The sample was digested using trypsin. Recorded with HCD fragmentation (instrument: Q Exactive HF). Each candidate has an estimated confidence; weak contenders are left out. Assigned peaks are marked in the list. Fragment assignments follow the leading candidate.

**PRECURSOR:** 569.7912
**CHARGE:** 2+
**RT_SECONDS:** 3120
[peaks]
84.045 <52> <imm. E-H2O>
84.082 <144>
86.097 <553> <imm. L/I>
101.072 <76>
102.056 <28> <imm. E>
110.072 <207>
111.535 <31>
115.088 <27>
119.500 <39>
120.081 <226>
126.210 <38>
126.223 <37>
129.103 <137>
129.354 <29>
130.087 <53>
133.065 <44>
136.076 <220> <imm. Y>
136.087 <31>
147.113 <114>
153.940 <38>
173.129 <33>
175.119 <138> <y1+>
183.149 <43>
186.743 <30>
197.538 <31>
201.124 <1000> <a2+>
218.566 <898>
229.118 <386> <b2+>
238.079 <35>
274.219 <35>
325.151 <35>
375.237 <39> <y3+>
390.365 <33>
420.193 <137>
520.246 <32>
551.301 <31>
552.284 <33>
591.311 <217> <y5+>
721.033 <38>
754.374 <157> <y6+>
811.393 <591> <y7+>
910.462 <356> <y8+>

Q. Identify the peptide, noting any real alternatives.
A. DIVGYSESLR 0.99

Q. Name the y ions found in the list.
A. y1, y3, y5, y6, y7 and y8.

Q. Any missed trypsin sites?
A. None were missed.

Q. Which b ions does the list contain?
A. b2.

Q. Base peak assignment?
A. The m/z 201.124 peak is a2+, meaning the first 2 residues (DI), charge 1+, minus CO.